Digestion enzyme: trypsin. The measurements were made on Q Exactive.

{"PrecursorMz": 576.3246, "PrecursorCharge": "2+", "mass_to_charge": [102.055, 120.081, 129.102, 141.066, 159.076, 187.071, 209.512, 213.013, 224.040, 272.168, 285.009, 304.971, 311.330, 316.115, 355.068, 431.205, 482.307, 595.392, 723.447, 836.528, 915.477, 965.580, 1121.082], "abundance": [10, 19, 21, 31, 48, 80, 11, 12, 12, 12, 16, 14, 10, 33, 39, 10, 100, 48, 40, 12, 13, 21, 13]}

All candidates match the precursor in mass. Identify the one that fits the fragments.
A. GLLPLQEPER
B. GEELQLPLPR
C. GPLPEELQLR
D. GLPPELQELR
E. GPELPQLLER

GEELQLPLPR, labeled B. A count of matched b and y ions gives 0 for A, 8 for B, 0 for C, 0 for D and 0 for E.

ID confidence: 99%
Annotation: 482.307 y4, 187.071 b2, 159.076 a2, 595.392 y5, 723.447 y6, 316.115 b3, 965.580 y8, 836.528 y7, 272.168 y2, 102.055 E immonium